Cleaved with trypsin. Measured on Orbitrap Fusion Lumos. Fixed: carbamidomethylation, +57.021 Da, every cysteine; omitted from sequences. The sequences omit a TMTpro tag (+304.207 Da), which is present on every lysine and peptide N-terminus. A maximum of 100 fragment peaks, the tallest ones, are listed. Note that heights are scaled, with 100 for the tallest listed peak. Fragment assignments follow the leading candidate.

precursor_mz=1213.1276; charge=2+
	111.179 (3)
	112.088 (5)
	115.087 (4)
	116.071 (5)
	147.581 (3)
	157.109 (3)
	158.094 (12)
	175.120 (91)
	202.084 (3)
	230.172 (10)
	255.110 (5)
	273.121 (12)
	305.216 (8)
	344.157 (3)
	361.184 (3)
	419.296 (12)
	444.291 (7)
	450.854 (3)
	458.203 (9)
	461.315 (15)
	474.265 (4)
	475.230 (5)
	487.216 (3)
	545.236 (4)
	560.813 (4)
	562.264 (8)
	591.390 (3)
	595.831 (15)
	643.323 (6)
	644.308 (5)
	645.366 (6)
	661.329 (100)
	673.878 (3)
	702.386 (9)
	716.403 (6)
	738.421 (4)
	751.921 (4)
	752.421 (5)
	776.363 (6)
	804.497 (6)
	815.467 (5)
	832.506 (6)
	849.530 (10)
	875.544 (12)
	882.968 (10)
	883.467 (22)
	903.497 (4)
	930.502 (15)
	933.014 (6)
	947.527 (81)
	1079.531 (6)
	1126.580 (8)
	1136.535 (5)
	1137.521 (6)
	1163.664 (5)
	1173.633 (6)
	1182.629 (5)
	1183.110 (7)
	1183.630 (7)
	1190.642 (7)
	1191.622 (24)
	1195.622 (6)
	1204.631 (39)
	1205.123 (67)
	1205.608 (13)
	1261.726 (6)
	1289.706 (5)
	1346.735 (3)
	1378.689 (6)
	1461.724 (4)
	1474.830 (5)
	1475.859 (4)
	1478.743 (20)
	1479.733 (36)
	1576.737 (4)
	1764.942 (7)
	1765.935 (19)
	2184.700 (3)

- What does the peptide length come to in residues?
  Residues: 22.

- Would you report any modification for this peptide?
  No.

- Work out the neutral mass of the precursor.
  2424.241 Da [(m/z − 1.00728) × 2].

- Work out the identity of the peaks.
  661.329 [y6]; 175.120 [y1]; 947.527 [b7]; 1205.123 [p-NH3^2+i]; 1204.631 [p-NH3^2]; 1478.743 [y15]; 930.502 [b7-NH3]; 461.315 [b1]; 273.121 [y2-NH3]; 158.094 [y1-NH3]; 882.968 [b16^2]; 702.386 [b13^2]; 458.203 [y4-NH3]; 562.264 [y5]; 305.216 [tag ion]; 1190.642 [b10]; 1764.942 [b16]; 1261.726 [a11]; 1173.633 [b10-NH3]; 716.403 [b5-NH3]; 776.363 [y7]; 643.323 [y6-H2O]; 832.506 [b6]; 645.366 [b11^2]; 1079.531 [y10]; 1136.535 [y11]; 815.467 [b6-NH3]; 1289.706 [b11]; 644.308 [y6-NH3]; 475.230 [y4]; 112.088 [imm R-NH3]; 752.421 [b14^2+i]; 751.921 [b14^2]; 1461.724 [y15-NH3]; 1576.737 [y16-NH3]; 545.236 [y5-NH3]; 673.878 [b12^2]; 344.157 [y3-NH3]; 1346.735 [b12]; 591.390 [a3]; 157.109 [y1-H2O]; 361.184 [y3]; 202.084 [internal SN]

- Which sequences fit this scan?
  RGTGGVDTAAVGGVFDVSNADR (secure, 99%)

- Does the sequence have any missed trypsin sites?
  1: after R1.

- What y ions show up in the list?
  y1, y3, y4, y5, y6, y7, y10, y11 and y15.

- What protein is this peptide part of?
  Creatine kinase B-type (Ckb, Q04447), residues 320 to 341.

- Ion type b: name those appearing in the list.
  b1, b6, b7, b10, b11, b12, b13, b14 and b16.